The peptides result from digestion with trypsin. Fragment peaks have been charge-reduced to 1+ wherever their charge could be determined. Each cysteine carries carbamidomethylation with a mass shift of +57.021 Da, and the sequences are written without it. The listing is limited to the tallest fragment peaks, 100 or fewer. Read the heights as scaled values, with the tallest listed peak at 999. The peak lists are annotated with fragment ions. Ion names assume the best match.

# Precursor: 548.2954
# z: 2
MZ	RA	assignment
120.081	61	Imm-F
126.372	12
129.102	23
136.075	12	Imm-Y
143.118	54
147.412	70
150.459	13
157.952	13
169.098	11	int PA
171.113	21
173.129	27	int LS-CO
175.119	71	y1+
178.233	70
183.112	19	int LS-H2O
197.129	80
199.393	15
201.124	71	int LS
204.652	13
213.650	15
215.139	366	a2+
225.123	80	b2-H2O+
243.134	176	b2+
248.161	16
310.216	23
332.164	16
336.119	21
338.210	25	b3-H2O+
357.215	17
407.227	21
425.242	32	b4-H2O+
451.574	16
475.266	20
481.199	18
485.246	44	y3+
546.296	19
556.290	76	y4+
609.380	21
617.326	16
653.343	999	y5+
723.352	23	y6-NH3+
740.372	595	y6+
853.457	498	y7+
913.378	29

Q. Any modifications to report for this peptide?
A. No.

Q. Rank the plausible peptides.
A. ELLSPAYFR [99%]

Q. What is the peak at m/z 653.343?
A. m/z 653.343 is assigned as y5+, that is, the last 5 residues (PAYFR), charge 1+.

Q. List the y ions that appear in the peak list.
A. y1, y3, y4, y5, y6 and y7.